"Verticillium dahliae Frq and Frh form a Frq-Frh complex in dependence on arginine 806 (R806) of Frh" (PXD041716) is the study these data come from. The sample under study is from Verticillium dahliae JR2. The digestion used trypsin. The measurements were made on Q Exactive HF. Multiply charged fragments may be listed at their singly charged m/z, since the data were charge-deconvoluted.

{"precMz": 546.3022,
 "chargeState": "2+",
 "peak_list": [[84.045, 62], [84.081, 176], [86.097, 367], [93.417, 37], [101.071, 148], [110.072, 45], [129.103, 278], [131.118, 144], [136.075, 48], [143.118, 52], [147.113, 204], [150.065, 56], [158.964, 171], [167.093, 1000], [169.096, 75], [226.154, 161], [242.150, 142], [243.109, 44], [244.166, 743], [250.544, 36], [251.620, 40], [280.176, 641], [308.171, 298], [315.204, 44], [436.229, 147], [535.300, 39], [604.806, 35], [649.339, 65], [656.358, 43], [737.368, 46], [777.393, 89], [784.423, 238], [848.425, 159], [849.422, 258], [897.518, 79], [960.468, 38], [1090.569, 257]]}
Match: (+57.02)-HIQVNQAPK [weak, 55%]; or H(+57.02)IQVNQAPK [very weak, 35%]
The peaks do not settle the modification site.
Matched peaks for the leading candidate: 84.045 immonium Q-NH3, 84.081 immonium K-NH3, 86.097 immonium L/I, 101.071 immonium Q, 110.072 immonium H, 129.103 y(1)-H2O, 147.113 y(1), 167.093 a(1), 169.096 int. AP, 226.154 y(2)-H2O, 242.150 int. IQ, 243.109 int. NQ, 244.166 y(2), 280.176 a(2), 308.171 b(2), 315.204 y(3), 436.229 b(3), 535.300 b(4), 649.339 b(5), 777.393 b(6), 784.423 y(7), 848.425 b(7), 897.518 y(8)